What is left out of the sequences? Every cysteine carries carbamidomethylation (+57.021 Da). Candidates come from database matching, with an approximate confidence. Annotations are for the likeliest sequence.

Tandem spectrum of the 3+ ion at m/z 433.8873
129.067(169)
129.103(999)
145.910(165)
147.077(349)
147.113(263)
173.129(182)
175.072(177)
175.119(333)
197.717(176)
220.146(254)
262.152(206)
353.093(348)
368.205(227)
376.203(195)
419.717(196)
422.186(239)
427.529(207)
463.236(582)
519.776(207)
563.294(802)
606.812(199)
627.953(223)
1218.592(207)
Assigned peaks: a2 (147.077), b2 (175.072), y1 (175.119), y6(2+) (376.203), y7(2+) (419.717), y8(2+) (463.236), y9(2+) (519.776), y10(2+) (563.294), y11(2+) (606.812)
Likeliest peptide: SSSLSSHHSSKR (high, 99%)
Modifications: none | Calculated monoisotopic mass: 1298.6327 Da | Error: +5.6 ppm | Explained intensity: 44% | From protein: NK-tumor recognition protein (NKTR, P30414) | Residues: 487-498 | Species: Homo sapiens | Stretches of unproven order: H7-K11

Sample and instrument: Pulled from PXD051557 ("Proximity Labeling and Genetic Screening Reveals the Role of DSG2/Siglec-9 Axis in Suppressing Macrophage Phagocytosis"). organism=Homo sapiens. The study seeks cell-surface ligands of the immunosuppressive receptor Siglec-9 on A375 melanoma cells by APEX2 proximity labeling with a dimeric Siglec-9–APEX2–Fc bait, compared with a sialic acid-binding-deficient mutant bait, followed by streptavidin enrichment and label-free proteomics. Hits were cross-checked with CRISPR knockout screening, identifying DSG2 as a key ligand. Sample details: strain: A375 melanoma cell line; material: cells; extract: streptavidin enrichment of biotinylated proteins. Digestion of the proteins employed trypsin. The measurements used Q Exactive as the mass spectrometer and HCD for fragmentation.